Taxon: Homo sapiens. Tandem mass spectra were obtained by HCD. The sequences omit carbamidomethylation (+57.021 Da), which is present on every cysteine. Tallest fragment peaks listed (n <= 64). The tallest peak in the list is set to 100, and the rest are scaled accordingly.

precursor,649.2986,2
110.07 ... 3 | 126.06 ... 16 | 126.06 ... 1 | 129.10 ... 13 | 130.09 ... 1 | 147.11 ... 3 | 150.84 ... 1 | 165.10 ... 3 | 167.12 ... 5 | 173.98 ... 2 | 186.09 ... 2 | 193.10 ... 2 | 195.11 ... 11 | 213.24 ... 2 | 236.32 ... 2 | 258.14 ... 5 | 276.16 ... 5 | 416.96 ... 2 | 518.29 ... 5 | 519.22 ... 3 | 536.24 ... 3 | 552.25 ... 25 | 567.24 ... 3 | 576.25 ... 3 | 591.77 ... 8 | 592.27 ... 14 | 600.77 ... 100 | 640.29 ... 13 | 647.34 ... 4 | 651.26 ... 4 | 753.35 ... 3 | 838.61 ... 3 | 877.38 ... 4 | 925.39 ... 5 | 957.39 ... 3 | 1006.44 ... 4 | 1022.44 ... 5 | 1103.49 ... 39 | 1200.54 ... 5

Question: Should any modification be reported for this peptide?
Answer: Modifications to report: none.

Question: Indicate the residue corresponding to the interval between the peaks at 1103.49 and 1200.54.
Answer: The peaks are 97.05 apart, matching proline (P) with residue mass 97.05.

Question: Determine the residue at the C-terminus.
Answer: Lysine (K).

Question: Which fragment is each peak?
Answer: y1 (147.11), y2 (276.16), y4 (518.29), y5 (647.34), y7 (877.38), y8 (1006.44), y9 (1103.49), y9++ (552.25), y10 (1200.54), y10++ (600.77), b2 (195.11), b5 (536.24), b6 (651.26), b9 (1022.44), b10++ (576.25), y1-H2O (129.10), y1-NH3 (130.09), y2-H2O (258.14), y10-H2O++ (591.77), b10-H2O++ (567.24), a2 (167.12), precursor-H2O++ (640.29)

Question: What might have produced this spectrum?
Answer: PPPEDDENKEK
Assignment confidence: confident, 99%